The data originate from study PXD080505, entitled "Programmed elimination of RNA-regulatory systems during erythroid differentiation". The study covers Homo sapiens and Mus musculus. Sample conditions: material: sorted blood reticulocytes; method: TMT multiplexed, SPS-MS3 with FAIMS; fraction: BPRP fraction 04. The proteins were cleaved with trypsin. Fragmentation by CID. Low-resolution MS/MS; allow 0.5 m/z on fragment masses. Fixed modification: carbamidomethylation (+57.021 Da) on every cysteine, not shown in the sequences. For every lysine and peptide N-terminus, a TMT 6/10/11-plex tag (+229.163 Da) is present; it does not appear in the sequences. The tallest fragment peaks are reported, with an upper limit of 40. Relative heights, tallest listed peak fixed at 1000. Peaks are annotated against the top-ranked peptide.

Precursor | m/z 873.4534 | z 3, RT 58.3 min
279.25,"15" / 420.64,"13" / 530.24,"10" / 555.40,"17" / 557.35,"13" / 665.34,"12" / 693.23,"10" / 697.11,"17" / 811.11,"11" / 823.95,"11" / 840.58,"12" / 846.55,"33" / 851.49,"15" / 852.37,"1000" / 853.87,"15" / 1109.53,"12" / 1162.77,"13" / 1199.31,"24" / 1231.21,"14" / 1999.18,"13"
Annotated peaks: 557.35 [y4], 1109.53 [y9], 530.24 [b3], 693.23 [b4]
Sequence: GNEYM(ox)VLSSPSVPVLQDERPR
Posterior probability: 0.90
Molecular formula: C110[13C]4H185N30[15N]O37S
Monoisotopic mass: 2617.3373 Da
Share of listed intensity explained: 4%
Species: Mus musculus
Order not fixed by the main ion series: G1-E3, M5-V12, P13-D17, E18-R21